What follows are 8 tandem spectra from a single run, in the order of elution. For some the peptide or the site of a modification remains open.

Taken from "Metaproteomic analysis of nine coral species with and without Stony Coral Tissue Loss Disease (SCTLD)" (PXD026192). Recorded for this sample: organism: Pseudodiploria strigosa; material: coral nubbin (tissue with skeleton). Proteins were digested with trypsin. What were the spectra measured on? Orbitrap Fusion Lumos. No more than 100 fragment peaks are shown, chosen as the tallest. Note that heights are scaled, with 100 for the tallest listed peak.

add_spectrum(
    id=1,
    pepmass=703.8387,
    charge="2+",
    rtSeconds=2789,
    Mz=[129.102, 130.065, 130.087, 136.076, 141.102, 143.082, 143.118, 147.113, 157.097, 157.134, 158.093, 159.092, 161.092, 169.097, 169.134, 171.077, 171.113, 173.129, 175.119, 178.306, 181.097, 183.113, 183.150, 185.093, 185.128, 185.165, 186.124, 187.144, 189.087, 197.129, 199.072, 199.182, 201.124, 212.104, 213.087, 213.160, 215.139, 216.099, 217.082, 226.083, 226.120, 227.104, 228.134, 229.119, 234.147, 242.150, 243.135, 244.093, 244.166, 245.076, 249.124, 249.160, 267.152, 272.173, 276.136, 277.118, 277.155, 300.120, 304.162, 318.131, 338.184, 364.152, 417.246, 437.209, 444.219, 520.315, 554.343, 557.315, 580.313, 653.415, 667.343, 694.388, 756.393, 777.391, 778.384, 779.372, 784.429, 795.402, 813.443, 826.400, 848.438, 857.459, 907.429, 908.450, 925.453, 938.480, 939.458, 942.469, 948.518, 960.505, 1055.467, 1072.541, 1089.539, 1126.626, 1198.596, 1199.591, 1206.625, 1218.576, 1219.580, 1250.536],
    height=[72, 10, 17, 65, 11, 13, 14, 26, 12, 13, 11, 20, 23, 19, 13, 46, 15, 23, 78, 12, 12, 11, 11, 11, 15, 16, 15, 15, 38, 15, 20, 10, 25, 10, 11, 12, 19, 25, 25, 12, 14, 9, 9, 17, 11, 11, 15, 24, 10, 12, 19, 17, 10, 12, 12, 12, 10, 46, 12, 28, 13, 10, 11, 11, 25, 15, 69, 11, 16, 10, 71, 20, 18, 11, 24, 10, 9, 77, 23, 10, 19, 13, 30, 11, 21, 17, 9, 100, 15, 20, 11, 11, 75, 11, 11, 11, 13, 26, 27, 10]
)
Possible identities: {"TSEFFQSYIER": 0.90}
Observed mass: 1405.663 Da | Residues whose order the peaks leave open: T1-S2
Labelled peaks: 175.119 y1; 304.162 y2; 417.246 y3; 580.313 y4; 667.343 y5; 795.402 y6; 942.469 y7; 1089.539 y8; 1218.576 y9; 189.087 b2; 318.131 b3; 158.093 y1-17; 777.391 y6-18; 171.077 b2-18; 300.120 b3-18; 161.092 a2; 364.152 int SEF; 136.076 imm(Y); 1219.580 y9+i

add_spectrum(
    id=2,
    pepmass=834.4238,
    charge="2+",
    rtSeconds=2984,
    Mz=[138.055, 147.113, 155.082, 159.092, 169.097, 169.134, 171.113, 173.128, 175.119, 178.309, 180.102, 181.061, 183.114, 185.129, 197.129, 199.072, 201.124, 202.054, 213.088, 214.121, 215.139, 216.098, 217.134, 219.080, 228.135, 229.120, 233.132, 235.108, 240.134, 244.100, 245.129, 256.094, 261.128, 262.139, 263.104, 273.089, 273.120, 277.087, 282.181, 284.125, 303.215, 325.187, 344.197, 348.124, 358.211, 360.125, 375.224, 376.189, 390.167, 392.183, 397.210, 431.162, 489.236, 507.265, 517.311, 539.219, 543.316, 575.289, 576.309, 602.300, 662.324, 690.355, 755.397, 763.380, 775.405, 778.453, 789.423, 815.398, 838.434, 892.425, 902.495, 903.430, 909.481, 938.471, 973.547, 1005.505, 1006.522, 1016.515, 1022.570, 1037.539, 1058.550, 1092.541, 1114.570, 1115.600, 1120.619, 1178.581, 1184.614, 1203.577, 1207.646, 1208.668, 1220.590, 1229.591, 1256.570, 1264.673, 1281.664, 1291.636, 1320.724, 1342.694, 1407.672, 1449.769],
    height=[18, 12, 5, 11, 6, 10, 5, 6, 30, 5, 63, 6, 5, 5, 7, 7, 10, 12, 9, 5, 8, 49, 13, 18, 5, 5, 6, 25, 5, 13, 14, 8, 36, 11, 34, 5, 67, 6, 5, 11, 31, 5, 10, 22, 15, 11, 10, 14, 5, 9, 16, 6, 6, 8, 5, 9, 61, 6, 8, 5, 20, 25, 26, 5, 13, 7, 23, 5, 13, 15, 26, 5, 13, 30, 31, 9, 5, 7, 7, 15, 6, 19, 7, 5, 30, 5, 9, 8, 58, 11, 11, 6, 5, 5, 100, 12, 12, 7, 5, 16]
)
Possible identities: {"AM[Oxidation]ELSFALVNSSNIR": 0.99}
Observed mass: 1666.833 Da | Residues whose order the peaks leave open: A1-M2, A7-L8, S11-I14
Labelled peaks: 175.119 y1; 576.309 y5; 690.355 y6; 789.423 y7; 973.547 y9; 1120.619 y10; 1207.646 y11; 1320.724 y12; 1449.769 y13; 219.080 b2; 348.124 b3; 1092.541 b10; 155.082 b2-64; 284.125 b3-64; 397.210 b4-64; 390.167 int M[Oxidation]EL

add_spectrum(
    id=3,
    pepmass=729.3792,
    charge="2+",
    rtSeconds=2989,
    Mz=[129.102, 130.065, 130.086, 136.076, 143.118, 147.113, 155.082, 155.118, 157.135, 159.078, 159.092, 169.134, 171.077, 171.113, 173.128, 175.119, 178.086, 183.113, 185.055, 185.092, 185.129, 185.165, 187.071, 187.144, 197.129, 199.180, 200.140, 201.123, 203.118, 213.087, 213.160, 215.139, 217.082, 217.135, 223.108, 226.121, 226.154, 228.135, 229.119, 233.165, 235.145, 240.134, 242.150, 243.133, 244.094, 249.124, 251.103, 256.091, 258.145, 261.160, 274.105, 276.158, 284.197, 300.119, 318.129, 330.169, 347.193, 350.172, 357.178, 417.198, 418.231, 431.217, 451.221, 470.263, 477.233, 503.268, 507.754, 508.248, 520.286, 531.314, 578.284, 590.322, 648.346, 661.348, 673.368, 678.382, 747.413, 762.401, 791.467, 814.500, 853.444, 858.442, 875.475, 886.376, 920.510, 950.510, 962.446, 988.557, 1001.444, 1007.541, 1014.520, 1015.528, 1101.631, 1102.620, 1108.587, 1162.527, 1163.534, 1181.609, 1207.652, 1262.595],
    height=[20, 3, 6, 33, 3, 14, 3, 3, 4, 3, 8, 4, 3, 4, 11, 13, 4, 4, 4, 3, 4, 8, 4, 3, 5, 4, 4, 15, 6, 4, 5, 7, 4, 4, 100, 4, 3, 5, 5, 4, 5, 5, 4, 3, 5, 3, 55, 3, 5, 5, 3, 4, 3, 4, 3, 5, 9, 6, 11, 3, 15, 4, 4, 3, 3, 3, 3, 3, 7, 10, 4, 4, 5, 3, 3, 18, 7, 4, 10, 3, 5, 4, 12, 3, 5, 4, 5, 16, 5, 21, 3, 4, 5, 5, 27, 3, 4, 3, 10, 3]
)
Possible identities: {"SYVTSEIFLAAEK": 0.99}
Observed mass: 1456.744 Da | Residues whose order the peaks leave open: S1-Y2
Labelled peaks: 147.113 y1; 276.158 y2; 347.193 y3; 418.231 y4; 531.314 y5; 678.382 y6; 791.467 y7; 920.510 y8; 1007.541 y9; 1108.587 y10; 1207.652 y11; 251.103 b2; 350.172 b3; 451.221 b4; 129.102 y1-18; 130.086 y1-17; 258.145 y2-18; 330.169 y3-17; 223.108 a2; 157.135 int LA-28; 173.128 int VT-28; 183.113 int VT-18; 185.129 int LA; 201.123 int VT; 215.139 int EI-28; 217.082 int SE; 233.165 int IF-28; 243.133 int EI; 261.160 int IF; 300.119 int TSE-18; 318.129 int TSE; 417.198 int VTSE; 431.217 int TSEI; 477.233 int SEIF; 136.076 imm(Y)

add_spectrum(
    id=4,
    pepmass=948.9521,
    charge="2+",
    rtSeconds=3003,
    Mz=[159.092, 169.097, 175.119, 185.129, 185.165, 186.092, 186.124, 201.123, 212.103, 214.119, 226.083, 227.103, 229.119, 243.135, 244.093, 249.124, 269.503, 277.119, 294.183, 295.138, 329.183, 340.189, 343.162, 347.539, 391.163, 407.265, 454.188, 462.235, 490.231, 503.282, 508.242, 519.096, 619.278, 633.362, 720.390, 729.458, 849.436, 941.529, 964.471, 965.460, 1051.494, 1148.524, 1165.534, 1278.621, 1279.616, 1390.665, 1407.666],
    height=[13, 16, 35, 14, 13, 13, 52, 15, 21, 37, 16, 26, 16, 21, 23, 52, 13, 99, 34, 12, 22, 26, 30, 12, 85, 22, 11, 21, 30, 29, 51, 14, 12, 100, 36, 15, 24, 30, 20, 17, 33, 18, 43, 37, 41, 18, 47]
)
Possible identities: {"FENVELNSDESPELFK": 0.99}
Observed mass: 1895.890 Da | Residues whose order the peaks leave open: F1-E2, P12-E13, F15-K16
Labelled peaks: 294.183 y2; 407.265 y3; 633.362 y5; 720.390 y6; 849.436 y7; 964.471 y8; 1051.494 y9; 1165.534 y10; 1278.621 y11; 1407.666 y12; 277.119 b2; 391.163 b3; 490.231 b4; 619.278 b5; 1148.524 y10-17; 249.124 a2; 462.235 a4; 186.124 int NV-28; 201.123 int VE-28; 214.119 int NV; 226.083 int EN-18; 227.103 int PE; 229.119 int VE; 243.135 int EL; 244.093 int EN; 340.189 int PEL; 343.162 int ENV; 1279.616 y11+i

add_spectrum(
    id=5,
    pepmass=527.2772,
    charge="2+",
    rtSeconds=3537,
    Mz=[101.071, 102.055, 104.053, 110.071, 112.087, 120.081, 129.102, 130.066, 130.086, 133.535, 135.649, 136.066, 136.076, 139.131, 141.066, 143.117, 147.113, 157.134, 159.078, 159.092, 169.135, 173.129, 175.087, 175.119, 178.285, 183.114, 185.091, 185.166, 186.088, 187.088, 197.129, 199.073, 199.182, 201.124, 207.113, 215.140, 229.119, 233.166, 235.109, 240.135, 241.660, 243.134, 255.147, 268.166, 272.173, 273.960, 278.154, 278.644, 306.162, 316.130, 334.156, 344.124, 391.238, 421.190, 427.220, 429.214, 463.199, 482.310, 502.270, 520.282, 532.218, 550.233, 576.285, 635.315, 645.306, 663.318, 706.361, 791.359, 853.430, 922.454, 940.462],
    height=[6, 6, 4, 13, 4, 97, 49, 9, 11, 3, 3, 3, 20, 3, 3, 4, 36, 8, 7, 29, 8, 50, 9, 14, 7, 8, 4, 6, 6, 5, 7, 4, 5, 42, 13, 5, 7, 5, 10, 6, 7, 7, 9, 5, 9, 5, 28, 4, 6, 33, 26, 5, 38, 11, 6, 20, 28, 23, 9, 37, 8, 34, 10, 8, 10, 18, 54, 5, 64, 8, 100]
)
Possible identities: {"ISFWELMK": 0.99}
Observed mass: 1052.540 Da | Residues whose order the peaks leave open: none
Labelled peaks: 147.113 y1; 278.154 y2; 391.238 y3; 520.282 y4; 706.361 y5; 853.430 y6; 427.220 y6(2+); 940.462 y7; 201.124 b2; 663.318 b5; 129.102 y1-18; 130.086 y1-17; 502.270 y4-18; 922.454 y7-18; 183.114 b2-18; 645.306 b5-18; 173.129 a2; 207.113 int SF-28; 215.140 int EL-28; 235.109 int SF; 243.134 int EL; 306.162 int FW-28; 316.130 int WE; 334.156 int FW; 421.190 int SFW; 429.214 int WEL; 463.199 int FWE; 550.233 int SFWE; 576.285 int FWEL; 102.055 imm(E); 104.053 imm(M); 120.081 imm(F); 159.092 imm(W)

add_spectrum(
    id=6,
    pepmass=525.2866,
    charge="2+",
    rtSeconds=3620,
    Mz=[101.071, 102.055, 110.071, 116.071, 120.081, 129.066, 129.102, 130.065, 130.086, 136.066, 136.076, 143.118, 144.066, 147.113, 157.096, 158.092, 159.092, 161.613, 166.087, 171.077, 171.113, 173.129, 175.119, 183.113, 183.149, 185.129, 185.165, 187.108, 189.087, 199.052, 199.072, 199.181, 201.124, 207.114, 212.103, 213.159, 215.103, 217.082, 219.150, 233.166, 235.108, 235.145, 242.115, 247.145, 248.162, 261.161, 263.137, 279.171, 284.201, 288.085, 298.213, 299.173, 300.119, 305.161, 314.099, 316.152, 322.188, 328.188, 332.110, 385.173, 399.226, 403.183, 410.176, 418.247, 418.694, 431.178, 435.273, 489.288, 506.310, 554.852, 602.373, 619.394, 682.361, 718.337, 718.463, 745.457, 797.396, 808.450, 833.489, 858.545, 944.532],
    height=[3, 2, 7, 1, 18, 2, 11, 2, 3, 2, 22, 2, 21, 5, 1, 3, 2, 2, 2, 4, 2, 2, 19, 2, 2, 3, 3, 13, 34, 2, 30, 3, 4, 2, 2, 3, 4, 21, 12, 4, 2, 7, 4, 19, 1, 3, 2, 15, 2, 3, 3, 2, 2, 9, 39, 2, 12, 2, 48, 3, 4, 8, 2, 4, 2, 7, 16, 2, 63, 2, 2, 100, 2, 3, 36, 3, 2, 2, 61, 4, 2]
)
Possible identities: {"TDDVLFIAR": 0.90}
Observed mass: 1048.559 Da | Residues whose order the peaks leave open: T1-D2, F6-A8
Labelled peaks: 175.119 y1; 506.310 y4; 619.394 y5; 718.463 y6; 833.489 y7; 217.082 b2; 332.110 b3; 431.178 b4; 158.092 y1-17; 489.288 y4-17; 602.373 y5-17; 199.072 b2-18; 314.099 b3-18; 189.087 a2; 403.183 a4; 185.129 int IA; 185.165 int VL-28; 187.108 int DV-28; 213.159 int VL; 215.103 int DV; 233.166 int LF-28; 261.161 int LF; 328.188 int DVL; 120.081 imm(F)

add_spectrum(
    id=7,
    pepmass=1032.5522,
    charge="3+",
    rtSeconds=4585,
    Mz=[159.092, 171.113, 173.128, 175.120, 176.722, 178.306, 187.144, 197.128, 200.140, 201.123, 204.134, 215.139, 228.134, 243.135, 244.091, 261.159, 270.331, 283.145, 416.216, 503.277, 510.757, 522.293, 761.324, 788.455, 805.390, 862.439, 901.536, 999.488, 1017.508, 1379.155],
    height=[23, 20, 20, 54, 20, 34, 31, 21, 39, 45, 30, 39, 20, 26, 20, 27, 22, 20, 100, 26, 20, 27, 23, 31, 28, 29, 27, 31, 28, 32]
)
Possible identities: unknown
Observed mass: 3094.635 Da

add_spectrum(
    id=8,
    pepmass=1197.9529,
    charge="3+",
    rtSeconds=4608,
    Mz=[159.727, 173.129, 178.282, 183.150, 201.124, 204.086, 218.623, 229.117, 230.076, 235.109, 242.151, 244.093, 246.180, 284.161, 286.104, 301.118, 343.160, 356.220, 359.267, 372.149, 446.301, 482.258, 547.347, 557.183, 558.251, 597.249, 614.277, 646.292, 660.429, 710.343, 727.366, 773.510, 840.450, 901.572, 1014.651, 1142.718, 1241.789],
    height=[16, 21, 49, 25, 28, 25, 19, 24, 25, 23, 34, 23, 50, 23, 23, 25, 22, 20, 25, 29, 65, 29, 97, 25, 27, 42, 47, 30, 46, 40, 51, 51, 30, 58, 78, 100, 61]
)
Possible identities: {"IDNAAELLESFLEGFQDENSQVQLQLLTSIVK": 0.90}
Observed mass: 3590.837 Da | Residues whose order the peaks leave open: I1-D2, A4-E6, E9-Q21, V31-K32
Labelled peaks: 246.180 y2; 359.267 y3; 446.301 y4; 547.347 y5; 660.429 y6; 773.510 y7; 901.572 y8; 1014.651 y9; 1142.718 y10; 1241.789 y11; 229.117 b2; 343.160 b3; 614.277 b6; 727.366 b7; 840.450 b8; 597.249 b6-17; 710.343 b7-17; 201.124 a2; 230.076 int DN; 235.109 int SF; 242.151 int QL; 244.093 int QD; 356.220 int ELL; 372.149 int DNAA